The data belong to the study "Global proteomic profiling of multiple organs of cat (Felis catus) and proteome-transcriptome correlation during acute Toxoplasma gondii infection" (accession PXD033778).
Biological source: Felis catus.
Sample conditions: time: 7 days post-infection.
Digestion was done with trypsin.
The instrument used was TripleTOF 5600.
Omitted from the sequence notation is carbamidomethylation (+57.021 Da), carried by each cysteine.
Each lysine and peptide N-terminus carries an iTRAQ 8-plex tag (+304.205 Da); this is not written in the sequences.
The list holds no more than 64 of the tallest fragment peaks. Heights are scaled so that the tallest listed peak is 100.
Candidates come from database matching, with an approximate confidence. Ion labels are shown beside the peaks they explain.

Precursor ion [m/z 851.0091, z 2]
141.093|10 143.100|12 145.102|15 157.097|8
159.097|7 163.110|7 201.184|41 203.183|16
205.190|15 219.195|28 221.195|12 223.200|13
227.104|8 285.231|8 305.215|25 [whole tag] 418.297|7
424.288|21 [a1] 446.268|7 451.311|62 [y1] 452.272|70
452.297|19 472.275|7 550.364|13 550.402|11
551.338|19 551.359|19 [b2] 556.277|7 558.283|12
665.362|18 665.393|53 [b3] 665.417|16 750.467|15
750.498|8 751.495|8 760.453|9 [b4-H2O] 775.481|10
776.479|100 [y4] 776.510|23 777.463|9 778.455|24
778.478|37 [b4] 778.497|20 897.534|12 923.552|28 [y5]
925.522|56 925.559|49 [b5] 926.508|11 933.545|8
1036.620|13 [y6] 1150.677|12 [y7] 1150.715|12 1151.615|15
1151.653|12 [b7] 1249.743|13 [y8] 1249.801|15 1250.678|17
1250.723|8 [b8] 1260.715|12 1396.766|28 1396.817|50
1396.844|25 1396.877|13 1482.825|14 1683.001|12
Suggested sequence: FVNLFPEVK, 99%
PTMs: only the fixed ones; Explained intensity: 36%; Bond coverage: 7 of 8; Protein match: AP-2 complex subunit alpha (AP2A2, A0ABI7W4J1); Protein positions: 547-555; Precursor neutral mass: 1700.004 Da; Order not fixed by the main ion series: P6-E7